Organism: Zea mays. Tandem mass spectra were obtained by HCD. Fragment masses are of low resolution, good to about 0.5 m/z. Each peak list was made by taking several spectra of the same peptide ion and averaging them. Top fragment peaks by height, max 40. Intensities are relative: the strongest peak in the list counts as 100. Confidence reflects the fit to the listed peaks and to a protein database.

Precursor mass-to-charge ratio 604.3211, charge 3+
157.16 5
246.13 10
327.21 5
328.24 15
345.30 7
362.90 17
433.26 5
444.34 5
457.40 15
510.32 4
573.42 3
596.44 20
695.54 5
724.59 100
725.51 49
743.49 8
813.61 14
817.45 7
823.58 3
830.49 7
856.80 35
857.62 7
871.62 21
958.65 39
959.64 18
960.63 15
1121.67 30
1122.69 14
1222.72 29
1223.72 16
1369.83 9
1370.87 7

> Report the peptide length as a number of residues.
Number of residues: 17.

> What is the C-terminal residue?
K = lysine.

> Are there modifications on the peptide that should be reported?
No, none to report.

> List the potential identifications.
1. VSASPFTYSFPLGPGRK | almost certain

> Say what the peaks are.
b4-H2O (327.21), b4-NH3 (328.24), b4 (345.30), y7 2+ (362.90), y4 (457.40), y7 (724.59), y7 iso1 (725.51), y16 2+ (856.80), y8 (871.62), y9 (958.65), y9 iso1 (959.64), y10 (1121.67), y10 iso1 (1122.69), y11 (1222.72), y11 iso1 (1223.72), y12 (1369.83), y12 iso1 (1370.87)

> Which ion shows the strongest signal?
You are looking at y7 at m/z 724.59, which corresponds to the last 7 residues (PLGPGRK), charge 1+.

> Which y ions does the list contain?
y4, y7, y8, y9, y10, y11, y12 and y16.

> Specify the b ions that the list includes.
b4.

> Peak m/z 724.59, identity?
That peak, m/z 724.59, is y7: the last 7 residues (PLGPGRK), charge 1+.